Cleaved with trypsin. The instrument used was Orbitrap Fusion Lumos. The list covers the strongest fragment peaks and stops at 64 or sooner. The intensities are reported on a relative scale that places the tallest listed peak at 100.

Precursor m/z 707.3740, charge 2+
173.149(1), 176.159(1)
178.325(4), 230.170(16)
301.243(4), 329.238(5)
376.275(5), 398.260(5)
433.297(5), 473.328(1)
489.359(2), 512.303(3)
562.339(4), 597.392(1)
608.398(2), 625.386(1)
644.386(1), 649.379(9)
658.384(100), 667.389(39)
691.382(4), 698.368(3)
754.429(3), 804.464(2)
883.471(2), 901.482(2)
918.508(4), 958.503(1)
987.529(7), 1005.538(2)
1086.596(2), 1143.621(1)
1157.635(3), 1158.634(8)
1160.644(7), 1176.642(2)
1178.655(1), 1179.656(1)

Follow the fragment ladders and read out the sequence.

Neutral precursor mass: 1412.733 Da, from m/z 707.3740 at charge 2+.

y series (read from the C-terminus; start 19.018, water plus a proton):
y1 376.275: +357.257 = K(+229.16)
y2 433.297: +57.022 = G
y3 562.339: +129.042 = E
y4 691.382: +129.043 = E
y5 804.464: +113.082 = L/I
y6 918.508: +114.044 = N
Step from the final y ion to the whole peptide (MH+): 495.23 = an unresolved gap

The steps fix <gap 495.23>NLEEGK(+229.16), where a mass stands for residues that they leave open. Each L may be isoleucine.

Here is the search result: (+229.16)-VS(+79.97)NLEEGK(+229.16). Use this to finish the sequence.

The gap of 495.23 is (+229.16)-VS(+79.97), calculated 495.230.
Its calculated mass is 1412.732 Da, and the precursor gives 1412.733.

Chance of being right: 0.99
Labelled peaks: 230.170 [cleaved tag] | 301.243 [a1] | 329.238 [b1] | 376.275 [y1] | 398.260 [b2-H3PO4] | 433.297 [y2] | 512.303 [b3-H3PO4] | 562.339 [y3] | 625.386 [b4-H3PO4] | 658.384 [parent-H3PO4++] | 691.382 [y4] | 698.368 [parent-H2O++] | 754.429 [b5-H3PO4] | 804.464 [y5] | 883.471 [b6-H3PO4] | 901.482 [y6-NH3] | 918.508 [y6] | 987.529 [y7-H3PO4]